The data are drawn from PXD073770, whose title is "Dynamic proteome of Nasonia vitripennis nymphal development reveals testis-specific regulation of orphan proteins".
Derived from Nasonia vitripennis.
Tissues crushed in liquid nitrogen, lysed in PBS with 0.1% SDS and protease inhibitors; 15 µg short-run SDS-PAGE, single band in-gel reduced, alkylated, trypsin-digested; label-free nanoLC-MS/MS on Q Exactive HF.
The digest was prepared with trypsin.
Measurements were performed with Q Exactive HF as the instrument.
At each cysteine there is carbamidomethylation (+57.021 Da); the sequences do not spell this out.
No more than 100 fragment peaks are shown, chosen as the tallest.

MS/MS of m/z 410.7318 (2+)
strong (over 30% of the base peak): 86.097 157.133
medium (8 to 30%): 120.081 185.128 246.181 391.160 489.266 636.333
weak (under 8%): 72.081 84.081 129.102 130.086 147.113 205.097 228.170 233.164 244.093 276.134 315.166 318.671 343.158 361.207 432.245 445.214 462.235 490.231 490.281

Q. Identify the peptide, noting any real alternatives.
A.
1. AIFGADVK - 99%

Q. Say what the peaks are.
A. 72.081 Imm-V | 84.081 Imm-K-NH3 | 86.097 Imm-L/I | 120.081 Imm-F | 129.102 y1-H2O | 130.086 y1-NH3 | 147.113 y1 | 157.133 a2 | 185.128 b2 | 205.097 internal FG | 228.170 y2-H2O | 244.093 internal GAD | 246.181 y2 | 276.134 internal FGA | 318.671 y6²⁺ | 343.158 internal GADV | 361.207 y3 | 391.160 internal FGAD | 432.245 y4 | 489.266 y5 | 636.333 y6

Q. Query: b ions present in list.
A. b2.

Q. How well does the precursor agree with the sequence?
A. Taking 410.7318 as the calculated m/z, the error equals 0.0 ppm.